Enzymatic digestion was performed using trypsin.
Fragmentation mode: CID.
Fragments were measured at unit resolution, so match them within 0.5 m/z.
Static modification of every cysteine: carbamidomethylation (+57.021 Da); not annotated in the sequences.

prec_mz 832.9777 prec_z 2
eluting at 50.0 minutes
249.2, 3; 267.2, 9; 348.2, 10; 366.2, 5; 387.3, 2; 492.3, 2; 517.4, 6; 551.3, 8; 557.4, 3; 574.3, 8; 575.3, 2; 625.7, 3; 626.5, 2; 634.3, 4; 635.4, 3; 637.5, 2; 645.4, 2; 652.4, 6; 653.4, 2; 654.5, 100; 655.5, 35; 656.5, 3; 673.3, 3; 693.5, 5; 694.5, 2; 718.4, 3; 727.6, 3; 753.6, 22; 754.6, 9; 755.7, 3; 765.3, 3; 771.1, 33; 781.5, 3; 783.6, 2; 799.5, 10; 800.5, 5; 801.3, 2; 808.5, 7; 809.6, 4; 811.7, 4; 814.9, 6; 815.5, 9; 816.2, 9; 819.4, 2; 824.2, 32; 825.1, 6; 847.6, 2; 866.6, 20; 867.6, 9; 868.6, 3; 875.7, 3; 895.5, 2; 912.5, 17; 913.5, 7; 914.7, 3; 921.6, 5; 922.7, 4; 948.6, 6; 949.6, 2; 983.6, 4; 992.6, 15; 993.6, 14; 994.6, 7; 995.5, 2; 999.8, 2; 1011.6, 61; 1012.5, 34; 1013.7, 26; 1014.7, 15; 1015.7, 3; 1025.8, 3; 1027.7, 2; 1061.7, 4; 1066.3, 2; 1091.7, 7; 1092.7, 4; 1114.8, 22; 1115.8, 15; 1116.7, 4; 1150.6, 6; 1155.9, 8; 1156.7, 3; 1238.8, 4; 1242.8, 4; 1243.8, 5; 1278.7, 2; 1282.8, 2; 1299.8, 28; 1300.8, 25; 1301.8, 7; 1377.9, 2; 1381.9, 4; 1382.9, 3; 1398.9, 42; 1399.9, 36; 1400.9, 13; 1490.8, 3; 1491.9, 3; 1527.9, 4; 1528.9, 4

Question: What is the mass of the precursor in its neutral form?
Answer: 1663.941 Da, obtained as 2 × (m/z − 1.00728).

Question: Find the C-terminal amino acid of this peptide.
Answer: The residue is arginine (R).

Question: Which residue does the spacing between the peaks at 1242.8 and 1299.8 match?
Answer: It works out to 57.0, which fits glycine (G) (residue mass 57.0).

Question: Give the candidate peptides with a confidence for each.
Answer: HEVGQTFLVPGLVIR [0.99]

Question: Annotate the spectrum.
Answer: b2-H2O at 249.2, b2 at 267.2, b3-H2O at 348.2, b3 at 366.2, y3 at 387.3, b5 at 551.3, y5 at 557.4, b6-H2O at 634.3, y6-NH3 at 637.5, b6 at 652.4, b6 isotope at 653.4, y6 at 654.5, y6 isotope at 655.5, y7 at 753.6, y7 isotope at 754.6, b7-H2O at 781.5, b7 at 799.5, b7 isotope at 800.5, precursor-H2O++ at 824.2, y8 at 866.6, y8 isotope at 867.6, b8-NH3 at 895.5, b8 at 912.5, b8 isotope at 913.5, a9 at 983.6, b9 at 1011.6, b9 isotope at 1012.5, y9 at 1013.7, y9 isotope at 1014.7, b10-NH3 at 1091.7, b10-NH3 isotope at 1092.7, y10 at 1114.8, y10 isotope at 1115.8, y11 at 1242.8, b12 at 1278.7, y12-NH3 at 1282.8, y12 at 1299.8, y12 isotope at 1300.8, b13 at 1377.9, y13-NH3 at 1381.9, y13-NH3 isotope at 1382.9, y13 at 1398.9, y13 isotope at 1399.9, b14 at 1490.8, b14 isotope at 1491.9, y14 at 1527.9, y14 isotope at 1528.9